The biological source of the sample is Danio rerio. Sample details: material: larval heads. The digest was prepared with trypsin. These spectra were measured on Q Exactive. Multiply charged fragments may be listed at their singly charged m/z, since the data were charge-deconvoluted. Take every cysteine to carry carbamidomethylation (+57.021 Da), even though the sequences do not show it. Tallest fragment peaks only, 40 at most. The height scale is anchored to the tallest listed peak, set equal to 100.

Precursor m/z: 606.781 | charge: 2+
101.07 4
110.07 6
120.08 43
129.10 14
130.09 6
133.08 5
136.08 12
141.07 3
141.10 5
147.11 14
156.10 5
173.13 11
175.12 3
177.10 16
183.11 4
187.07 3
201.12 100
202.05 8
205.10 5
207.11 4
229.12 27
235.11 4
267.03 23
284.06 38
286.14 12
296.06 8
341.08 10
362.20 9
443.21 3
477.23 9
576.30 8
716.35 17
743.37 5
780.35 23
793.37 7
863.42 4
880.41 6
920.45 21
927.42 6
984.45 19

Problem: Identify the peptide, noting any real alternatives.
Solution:
#1 DIGFGM(ox)VDSQK (confidence 0.99)

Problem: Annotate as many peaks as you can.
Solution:
ion	m/z
imm(Q)	101.07
imm(F)	120.08
y1-H2O	129.10
y1-NH3	130.09
y1	147.11
int. GF-CO	177.10
a2	201.12
int. GF	205.10
b2	229.12
b3	286.14
y3	362.20
y4	477.23
y5	576.30
y7-CH4SO	716.35
y7	780.35
y8-CH4SO	863.42
y9-CH4SO	920.45
y8	927.42
y9	984.45

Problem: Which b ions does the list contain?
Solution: b2 and b3.

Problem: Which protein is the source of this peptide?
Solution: Calsequestrin (casq2, Q6DI16), residues 89 to 99.